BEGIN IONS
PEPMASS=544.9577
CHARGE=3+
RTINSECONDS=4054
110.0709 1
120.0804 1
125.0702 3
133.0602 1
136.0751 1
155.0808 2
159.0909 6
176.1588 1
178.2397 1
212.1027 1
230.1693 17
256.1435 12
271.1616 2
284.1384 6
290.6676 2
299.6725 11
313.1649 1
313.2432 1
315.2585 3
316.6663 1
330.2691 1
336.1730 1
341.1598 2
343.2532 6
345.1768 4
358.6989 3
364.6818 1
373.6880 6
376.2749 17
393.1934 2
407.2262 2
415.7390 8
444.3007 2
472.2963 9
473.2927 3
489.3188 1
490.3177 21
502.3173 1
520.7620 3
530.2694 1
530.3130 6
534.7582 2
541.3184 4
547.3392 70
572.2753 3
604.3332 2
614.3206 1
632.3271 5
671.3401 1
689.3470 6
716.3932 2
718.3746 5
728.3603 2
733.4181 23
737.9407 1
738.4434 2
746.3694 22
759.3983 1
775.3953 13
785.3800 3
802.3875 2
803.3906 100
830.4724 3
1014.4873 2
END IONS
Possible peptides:
1. (+229.16)-LEC(+57.02)GGGPWGNK(+229.16) - confident
Modifications: a TMT 6/10/11-plex tag on the N-terminus, carbamidomethylation on C3 and a TMT 6/10/11-plex tag on K11; Elemental formula: C66[13C]8H115N17[15N]2O20S; Calculated mass: 1631.8496 Da; Precursor mass error: +1.0 ppm; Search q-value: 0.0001; Order taken from the database: none
Peak identities: 155.0808 [internal-GP], 159.0909 [Imm-W], 212.1027 [internal-GGP], 230.1693 [whole tag], 256.1435 [internal-PW-CO], 284.1384 [internal-PW], 315.2585 [a1], 341.1598 [internal-GPW], 343.2532 [b1], 358.6989 [y4-NH3++], 376.2749 [y1], 407.2262 [y5-NH3++], 415.7390 [y5++], 444.3007 [a2], 472.2963 [b2], 473.2927 [y2-NH3], 490.3177 [y2], 530.3130 [y3-NH3], 547.3392 [y3], 604.3332 [a3], 614.3206 [b3-H2O], 632.3271 [b3], 671.3401 [b4-H2O], 689.3470 [b4], 716.3932 [y4-NH3], 718.3746 [a5], 728.3603 [b5-H2O], 733.4181 [y4], 746.3694 [b5], 775.3953 [a6], 785.3800 [b6-H2O], 803.3906 [b6], 830.4724 [y5]

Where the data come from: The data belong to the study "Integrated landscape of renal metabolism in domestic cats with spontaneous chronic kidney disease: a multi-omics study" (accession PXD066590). In terms of species, the sample is from Felis catus. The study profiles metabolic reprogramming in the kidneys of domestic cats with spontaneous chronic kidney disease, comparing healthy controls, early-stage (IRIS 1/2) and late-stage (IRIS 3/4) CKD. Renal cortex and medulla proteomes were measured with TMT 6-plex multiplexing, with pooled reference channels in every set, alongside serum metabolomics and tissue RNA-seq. The sample: material: kidney medulla. Digestion was done with trypsin. The measurements were made on Orbitrap Fusion Lumos.